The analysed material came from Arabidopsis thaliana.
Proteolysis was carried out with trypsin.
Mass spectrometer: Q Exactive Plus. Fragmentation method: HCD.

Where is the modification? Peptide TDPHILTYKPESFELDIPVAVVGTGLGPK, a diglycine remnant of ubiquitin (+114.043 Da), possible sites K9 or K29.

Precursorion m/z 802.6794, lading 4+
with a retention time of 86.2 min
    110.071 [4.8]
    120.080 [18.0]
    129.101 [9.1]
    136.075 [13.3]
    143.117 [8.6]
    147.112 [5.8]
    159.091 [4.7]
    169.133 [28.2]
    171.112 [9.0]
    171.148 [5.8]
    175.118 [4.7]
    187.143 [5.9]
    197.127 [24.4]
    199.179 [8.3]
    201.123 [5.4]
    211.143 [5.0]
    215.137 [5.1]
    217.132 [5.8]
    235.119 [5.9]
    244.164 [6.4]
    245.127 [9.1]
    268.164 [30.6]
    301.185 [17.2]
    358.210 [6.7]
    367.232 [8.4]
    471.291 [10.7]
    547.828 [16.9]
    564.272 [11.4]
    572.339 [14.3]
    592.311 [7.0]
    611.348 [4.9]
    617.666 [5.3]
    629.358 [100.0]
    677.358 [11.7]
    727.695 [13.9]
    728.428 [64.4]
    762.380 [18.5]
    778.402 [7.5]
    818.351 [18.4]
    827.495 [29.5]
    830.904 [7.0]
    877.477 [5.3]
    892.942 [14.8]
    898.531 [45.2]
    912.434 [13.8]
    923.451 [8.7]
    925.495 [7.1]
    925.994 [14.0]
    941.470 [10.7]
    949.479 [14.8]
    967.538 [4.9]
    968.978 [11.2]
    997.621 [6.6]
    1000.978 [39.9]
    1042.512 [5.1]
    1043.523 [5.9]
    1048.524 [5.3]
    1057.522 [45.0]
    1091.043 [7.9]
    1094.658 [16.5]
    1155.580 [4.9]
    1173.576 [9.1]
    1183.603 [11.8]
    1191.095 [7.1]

Compatible with y7 at 629.358, y8 at 728.428 and y10 at 898.531: K9. Not compatible: K29. K9 is the site: TDPHILTYK(gg)PESFELDIPVAVVGTGLGPK.

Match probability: 99%
Fragment annotation: 629.358 is y7, 728.428 is y8, 898.531 is y10, 1057.522 is b17 2+, 1000.978 is b16 2+, 268.164 is PVA internal, 827.495 is y9, 169.133 is PV-CO internal, 197.127 is PV internal, 120.080 is Imm-F, 301.185 is y3, 547.828 is y12 2+, 1094.658 is y12, 572.339 is y6, 136.075 is Imm-Y, 1183.603 is b9, 677.358 is b6, 564.272 is b5, 941.470 is b8, 471.291 is y5, 129.101 is y1-H2O, 171.112 is VA internal, 923.451 is b8-H2O, 143.117 is VA-CO internal, 367.232 is PVAV internal, 778.402 is b7, 1191.095 is b20 2+, 592.311 is b9 2+, 244.164 is y2, 187.143 is LT-CO internal, 235.119 is PH internal, 147.112 is y1, 1048.524 is b17-H2O 2+, 215.137 is LT internal, 211.143 is IP internal, 611.348 is y7-H2O, 1155.580 is b19 2+, 110.071 is Imm-H